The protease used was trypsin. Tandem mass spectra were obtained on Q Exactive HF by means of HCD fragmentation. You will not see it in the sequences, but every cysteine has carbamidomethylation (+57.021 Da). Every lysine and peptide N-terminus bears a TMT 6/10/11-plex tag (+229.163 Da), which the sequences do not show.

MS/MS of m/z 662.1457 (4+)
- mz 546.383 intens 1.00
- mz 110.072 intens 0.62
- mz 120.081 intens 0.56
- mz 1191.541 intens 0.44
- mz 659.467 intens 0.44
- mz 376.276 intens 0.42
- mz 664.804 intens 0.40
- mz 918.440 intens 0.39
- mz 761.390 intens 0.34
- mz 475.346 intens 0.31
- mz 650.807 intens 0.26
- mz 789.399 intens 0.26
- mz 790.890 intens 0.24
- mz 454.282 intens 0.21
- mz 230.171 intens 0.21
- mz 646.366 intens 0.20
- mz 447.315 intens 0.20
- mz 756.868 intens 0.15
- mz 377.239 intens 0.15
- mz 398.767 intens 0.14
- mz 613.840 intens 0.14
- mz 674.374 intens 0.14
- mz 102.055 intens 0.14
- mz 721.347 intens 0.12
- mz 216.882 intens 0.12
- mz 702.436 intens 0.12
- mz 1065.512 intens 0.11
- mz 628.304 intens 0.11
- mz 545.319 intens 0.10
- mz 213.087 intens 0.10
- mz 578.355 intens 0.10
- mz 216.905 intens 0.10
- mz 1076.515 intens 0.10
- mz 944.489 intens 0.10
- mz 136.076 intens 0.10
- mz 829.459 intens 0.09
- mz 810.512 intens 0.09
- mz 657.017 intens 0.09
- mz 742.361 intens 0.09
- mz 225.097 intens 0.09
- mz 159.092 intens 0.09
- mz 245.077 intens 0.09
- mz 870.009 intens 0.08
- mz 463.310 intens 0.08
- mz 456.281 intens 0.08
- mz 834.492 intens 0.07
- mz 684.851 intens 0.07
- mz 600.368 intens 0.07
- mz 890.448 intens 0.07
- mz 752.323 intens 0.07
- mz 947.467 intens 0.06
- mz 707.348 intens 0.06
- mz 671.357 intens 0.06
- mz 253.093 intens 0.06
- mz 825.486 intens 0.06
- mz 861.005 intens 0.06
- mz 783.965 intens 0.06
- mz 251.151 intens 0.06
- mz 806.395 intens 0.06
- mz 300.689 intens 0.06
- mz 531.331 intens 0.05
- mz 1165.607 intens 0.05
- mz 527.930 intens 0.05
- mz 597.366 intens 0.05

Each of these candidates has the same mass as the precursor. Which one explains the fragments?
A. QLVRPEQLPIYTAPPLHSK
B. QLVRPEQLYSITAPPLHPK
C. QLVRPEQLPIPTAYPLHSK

A, sequence QLVRPEQLPIYTAPPLHSK. Matched b and y fragment ions: 11 for A, 2 for B and 7 for C.

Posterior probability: 99%
Interpreted peaks: {"y1 +K": 376.276, "y2 +S": 463.310, "y3 +H": 600.368, "y3++": 300.689, "y5 +PL": 810.512, "y6++ +P": 454.282, "b8++": 597.366, "b10++ +PI": 702.436, "b11++ +Y": 783.965, "b12++ +T": 834.492, "b13++ +A": 870.009, "b12-H2O++": 825.486, "b13-H2O++": 861.005, "imm. E": 102.055, "imm. H": 110.072, "imm. Y": 136.076, "cleaved tag": 230.171}